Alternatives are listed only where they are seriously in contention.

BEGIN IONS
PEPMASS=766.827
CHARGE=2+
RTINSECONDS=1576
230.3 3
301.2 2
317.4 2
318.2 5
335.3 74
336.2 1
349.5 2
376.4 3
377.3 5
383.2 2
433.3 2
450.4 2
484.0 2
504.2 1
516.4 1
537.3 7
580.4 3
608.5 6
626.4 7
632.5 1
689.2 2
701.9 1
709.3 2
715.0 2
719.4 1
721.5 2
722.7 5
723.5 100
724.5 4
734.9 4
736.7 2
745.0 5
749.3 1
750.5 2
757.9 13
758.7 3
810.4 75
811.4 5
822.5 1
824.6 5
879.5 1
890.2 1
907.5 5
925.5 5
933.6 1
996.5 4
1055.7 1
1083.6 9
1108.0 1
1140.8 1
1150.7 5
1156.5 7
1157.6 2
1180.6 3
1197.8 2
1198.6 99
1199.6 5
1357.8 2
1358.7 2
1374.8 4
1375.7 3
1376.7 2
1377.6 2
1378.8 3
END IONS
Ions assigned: y2 +C[Carbamidomethyl]R at 335.3, y5 +C[Carbamidomethyl]VD at 709.3, y6 +T at 810.4, y7 +N[Deamidated] at 925.5, y8 +A at 996.5, y9 +C[Carbamidomethyl] at 1156.5, b1 +[TMT6plex]-F at 377.3, b2 +C[Carbamidomethyl] at 537.3, b3 +A at 608.5, b4 +N[Deamidated] at 723.5, b5 +T at 824.6, b7 +C[Carbamidomethyl]V at 1083.6, b8 +D at 1198.6, y2-NH3 at 318.2, y7-H2O at 907.5, b8-H2O at 1180.6, a3 at 580.4, precursor-H2O²⁺ at 757.9, b4 isotope at 724.5, y6 isotope at 811.4, y9 isotope at 1157.6, b8 isotope at 1199.6
First choice: [TMT6plex]-FC[Carbamidomethyl]AN[Deamidated]TC[Carbamidomethyl]VDC[Carbamidomethyl]R - 99%
Chemical formula: C58[13C]4H98N17[15N]O21S3; Monoisotopic mass: 1531.6421 Da; Cleavages seen: 7 of 9; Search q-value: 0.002; Protein match: Four and a half LIM domains protein 1 (Fhl1, P97447); Location: 35-44; Organism: Mus musculus; Measured neutral mass: 1531.639 Da

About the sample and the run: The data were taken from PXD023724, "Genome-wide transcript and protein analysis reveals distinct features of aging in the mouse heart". The material is from Mus musculus. Sample details: strain: Diversity Outbred; material: heart; mixed in run: 10 mice of ages 6, 12 and 18 months, both sexes. Protease for the digest: trypsin. MS/MS on Orbitrap Fusion, fragmentation by CID. Fragment tolerance: 0.5 m/z.